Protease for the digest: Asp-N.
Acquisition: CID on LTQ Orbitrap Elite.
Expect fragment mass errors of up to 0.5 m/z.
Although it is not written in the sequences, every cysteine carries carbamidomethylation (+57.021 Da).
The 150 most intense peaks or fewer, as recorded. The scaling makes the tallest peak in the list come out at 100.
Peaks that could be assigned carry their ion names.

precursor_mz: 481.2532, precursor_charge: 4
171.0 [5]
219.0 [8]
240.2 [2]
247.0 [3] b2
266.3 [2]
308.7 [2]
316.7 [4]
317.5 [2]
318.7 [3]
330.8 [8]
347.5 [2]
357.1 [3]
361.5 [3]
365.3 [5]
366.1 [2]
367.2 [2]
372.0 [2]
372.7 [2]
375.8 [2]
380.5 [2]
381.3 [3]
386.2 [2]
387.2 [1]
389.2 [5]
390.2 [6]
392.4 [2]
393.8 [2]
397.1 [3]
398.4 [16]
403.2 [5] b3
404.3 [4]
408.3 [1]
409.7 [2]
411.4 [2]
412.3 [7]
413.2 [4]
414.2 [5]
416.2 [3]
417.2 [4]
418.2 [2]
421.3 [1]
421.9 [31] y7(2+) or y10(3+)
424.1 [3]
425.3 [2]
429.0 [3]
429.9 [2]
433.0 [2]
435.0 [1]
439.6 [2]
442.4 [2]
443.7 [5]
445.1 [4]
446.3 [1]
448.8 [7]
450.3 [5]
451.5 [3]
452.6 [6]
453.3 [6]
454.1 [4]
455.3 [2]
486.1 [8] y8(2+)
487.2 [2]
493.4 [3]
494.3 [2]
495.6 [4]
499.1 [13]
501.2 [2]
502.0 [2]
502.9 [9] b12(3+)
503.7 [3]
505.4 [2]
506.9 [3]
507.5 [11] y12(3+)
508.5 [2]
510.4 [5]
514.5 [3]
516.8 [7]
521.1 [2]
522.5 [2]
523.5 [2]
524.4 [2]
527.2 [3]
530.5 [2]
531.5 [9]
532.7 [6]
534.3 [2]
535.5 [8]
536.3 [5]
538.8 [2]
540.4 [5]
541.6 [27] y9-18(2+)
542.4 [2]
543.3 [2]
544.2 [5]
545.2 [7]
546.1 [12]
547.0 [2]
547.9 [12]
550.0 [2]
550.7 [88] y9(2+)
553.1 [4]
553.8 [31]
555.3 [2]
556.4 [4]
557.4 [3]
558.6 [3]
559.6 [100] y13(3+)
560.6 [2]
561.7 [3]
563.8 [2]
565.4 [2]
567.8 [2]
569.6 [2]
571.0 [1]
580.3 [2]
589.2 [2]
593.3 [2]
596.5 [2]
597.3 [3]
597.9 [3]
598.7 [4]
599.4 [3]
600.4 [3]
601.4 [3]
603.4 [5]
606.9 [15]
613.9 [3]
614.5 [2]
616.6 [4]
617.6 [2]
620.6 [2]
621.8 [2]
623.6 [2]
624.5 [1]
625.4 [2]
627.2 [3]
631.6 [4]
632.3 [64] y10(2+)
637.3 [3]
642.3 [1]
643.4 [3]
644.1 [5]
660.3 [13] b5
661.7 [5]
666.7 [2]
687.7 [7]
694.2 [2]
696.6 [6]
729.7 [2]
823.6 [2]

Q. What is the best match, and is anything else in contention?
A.
- DMRQEYEQLIAKNRK (confidence 0.99)